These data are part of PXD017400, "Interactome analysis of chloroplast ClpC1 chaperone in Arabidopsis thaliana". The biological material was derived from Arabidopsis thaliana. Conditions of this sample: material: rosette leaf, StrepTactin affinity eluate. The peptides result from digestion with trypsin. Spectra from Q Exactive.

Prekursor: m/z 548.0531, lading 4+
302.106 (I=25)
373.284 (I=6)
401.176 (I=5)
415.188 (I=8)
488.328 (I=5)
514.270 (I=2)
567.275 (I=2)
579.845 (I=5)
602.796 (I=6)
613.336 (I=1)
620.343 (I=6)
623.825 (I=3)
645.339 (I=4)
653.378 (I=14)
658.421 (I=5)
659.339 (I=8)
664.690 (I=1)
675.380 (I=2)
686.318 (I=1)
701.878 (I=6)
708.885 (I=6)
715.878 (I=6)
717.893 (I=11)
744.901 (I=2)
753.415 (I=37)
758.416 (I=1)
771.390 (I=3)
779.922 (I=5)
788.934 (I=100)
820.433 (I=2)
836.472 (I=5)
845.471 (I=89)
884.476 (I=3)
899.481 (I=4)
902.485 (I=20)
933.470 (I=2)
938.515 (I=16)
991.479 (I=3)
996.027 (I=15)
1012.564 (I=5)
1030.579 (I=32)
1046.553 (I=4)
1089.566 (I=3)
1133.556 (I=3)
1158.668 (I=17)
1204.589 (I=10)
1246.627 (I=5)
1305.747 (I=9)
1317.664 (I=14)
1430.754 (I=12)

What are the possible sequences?
  VVDWLAAEFKKDEGIDLLK [99%]

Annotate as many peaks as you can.
y3 (373.284), y6 (658.421), y8 (902.485), y9 (1030.579), y10 (1158.668), y10++ (579.845), y11 (1305.747), y11++ (653.378), y12++ (717.893), y13++ (753.415), y14++ (788.934), y15++ (845.471), y16++ (938.515), y17++ (996.027), b5 (613.336), b12++ (701.878), y8-H2O (884.476), y9-H2O (1012.564), y12-H2O++ (708.885), y13-NH3++ (744.901), y14-H2O++ (779.922), y15-H2O++ (836.472), internal VDWL (514.270)

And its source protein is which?
Heat shock 70 kDa protein 6, chloroplastic (HSP70-6, Q9STW6), residues 307 to 325; the same sequence is also encoded elsewhere (other genes: 1).

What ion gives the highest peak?
The ion observed at m/z 788.934 is y14++. It represents the last 14 residues (AAEFKKDEGIDLLK), charge 2+.